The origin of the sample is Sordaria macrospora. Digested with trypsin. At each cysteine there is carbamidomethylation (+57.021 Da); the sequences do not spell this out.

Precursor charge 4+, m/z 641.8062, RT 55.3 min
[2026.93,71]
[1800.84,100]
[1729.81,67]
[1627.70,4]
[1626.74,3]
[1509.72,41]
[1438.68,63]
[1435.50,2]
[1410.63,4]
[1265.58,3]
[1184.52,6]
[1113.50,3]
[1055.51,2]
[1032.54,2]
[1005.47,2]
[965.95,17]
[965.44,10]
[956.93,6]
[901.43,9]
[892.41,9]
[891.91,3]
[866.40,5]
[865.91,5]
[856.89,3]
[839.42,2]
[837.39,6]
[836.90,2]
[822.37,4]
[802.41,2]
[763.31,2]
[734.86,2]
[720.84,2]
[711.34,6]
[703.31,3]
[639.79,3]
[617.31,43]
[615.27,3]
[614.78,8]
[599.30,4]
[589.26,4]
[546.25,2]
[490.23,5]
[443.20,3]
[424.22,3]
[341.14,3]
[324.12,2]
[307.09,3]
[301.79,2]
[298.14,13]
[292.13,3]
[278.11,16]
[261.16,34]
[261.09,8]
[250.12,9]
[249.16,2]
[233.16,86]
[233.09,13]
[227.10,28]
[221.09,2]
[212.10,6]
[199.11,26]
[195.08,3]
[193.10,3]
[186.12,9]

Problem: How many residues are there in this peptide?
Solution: Length: 22 residues.

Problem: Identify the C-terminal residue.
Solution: Arginine (R)

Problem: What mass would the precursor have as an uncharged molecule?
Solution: In daltons, 2563.196, from (m/z − 1.00728) × 4.

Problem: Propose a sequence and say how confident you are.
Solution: FIYNPEAGYAPIHEVMDGRNDR
Match confidence: confident

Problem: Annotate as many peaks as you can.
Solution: 193.10 internal-GY-CO, 199.11 internal-PE-CO, 212.10 internal-NP, 221.09 internal-GY, 227.10 internal-PE, 233.16 a2, 250.12 internal-YN-CO, 261.16 b2, 278.11 internal-YN, 292.13 internal-AGY, 298.14 internal-PEA, 341.14 internal-NPE, 424.22 b3, 443.20 internal-DGRN, 546.25 y9^2, 589.26 internal-PEAGYA, 599.30 y5-H2O, 614.78 y10^2, 617.31 y5, 711.34 y12-NH3^2, 836.90 y14^2, 856.89 y15-NH3^2, 891.91 y16-H2O^2, 892.41 b8, 956.93 y17-NH3^2, 965.44 y17^2, 965.95 b17-NH3^2, 1005.47 y18-NH3^2, 1438.68 y12, 1509.72 y13, 1729.81 y15, 1800.84 y16, 2026.93 y18

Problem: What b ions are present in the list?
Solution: b2, b3 and b8.